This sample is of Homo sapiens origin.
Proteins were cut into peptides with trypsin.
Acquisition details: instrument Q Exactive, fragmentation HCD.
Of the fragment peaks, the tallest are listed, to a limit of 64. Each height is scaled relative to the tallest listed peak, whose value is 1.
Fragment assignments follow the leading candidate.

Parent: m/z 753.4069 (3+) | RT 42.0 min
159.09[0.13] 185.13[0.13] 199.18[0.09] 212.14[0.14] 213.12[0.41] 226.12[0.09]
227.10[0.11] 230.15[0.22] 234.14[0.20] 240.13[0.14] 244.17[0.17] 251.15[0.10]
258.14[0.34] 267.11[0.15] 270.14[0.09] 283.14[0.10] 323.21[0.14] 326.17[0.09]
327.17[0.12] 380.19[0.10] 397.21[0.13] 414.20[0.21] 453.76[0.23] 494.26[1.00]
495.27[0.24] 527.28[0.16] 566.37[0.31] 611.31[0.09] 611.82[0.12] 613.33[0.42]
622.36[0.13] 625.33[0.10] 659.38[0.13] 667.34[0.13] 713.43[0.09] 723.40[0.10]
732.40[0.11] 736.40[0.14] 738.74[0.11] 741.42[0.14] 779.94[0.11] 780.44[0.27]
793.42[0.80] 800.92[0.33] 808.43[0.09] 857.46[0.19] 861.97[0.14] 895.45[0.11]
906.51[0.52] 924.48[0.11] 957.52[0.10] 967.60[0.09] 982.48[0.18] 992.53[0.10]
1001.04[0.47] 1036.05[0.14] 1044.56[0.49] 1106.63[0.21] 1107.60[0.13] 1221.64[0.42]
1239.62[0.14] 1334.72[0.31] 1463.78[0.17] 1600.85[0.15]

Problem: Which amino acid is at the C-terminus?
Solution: It is lysine (K).

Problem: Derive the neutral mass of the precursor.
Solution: From (m/z − 1.00728) × 3 we get 2257.199 Da.

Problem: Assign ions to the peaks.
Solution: 234.14 [y2 +SK] | 397.21 [y3 +Y] | 494.26 [y4 +P] | 622.36 [y5 +K] | 736.40 [y6 +N] | 793.42 [y7 +G] | 906.51 [y8 +L] | 453.76 [y8^2] | 1106.63 [y10 +SI] | 1221.64 [y11 +D] | 1334.72 [y12 +I] | 1463.78 [y13 +E] | 732.40 [y13^2] | 1600.85 [y14 +H] | 800.92 [y14^2] | 857.46 [y15^2 +I] | 957.52 [y17^2 +SI] | 1001.04 [y18^2 +S] | 1044.56 [y19^2 +S] | 258.14 [b2 +[+57.0215]-LS] | 924.48 [b8] | 1239.62 [b11 +IDS] | 992.53 [y18-NH3^2] | 240.13 [b2-H2O] | 327.17 [b3-H2O] | 414.20 [b4-H2O] | 527.28 [b5-H2O] | 611.31 [b11-H2O^2] | 230.15 [a2] | 251.15 [internal-IH] | 267.11 [internal-HE] | 380.19 [internal-IHE] | 611.82 [b11-H2O^2 isotope]

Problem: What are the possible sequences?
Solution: [+57.0215]-LSSSIIHEIDSILGNKPYSK
Estimated confidence: highly likely

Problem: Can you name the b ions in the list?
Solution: b2, b8 and b11.